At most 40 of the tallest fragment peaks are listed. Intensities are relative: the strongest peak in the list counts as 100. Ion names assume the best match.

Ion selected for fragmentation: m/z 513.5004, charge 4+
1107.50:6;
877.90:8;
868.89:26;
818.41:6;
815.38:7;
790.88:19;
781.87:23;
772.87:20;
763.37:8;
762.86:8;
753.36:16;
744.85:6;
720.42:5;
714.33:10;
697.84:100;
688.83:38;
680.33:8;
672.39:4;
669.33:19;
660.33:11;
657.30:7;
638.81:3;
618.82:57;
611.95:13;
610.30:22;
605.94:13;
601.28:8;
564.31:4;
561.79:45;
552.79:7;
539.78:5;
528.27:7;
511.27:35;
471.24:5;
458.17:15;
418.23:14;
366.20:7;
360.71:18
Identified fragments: y11++ = 697.84, y9++ = 618.82, y8++ = 561.79, y11-H2O++ = 688.83, y7++ = 511.27, y14-H2O++ = 868.89, y13-H2O++ = 781.87, y9-NH3++ = 610.30, y13++ = 790.88, y10++ = 669.33, y5++ = 360.71, y12-H2O++ = 753.36, internal-PC(pam)GE = 458.17, y6++ = 418.23, y10-H2O++ = 660.33, b7 = 714.33, y14++ = 877.90, b6 = 657.30, y8-H2O++ = 552.79, b5 = 528.27, b8 = 815.38, y6-NH3 = 818.41, b4 = 471.24, y5 = 720.42, y4 = 564.31
Match: KAPC(pam)GEGTNTWDRFELR
Estimated probability: 90%
Modifications: propionamide on C4
Theoretical neutral mass: 2049.9691 Da
Share of listed intensity explained: 83%
Bond coverage: 11 of 16
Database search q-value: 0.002
Neutral mass: 2049.972 Da
Order not fixed by the main ion series: K1-P3, F14-R17

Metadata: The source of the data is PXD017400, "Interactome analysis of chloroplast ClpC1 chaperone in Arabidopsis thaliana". The sample material stems from Arabidopsis thaliana. Sample details: material: rosette leaf, StrepTactin affinity eluate. Digestion was done with trypsin. Mass spectrometer: Q Exactive.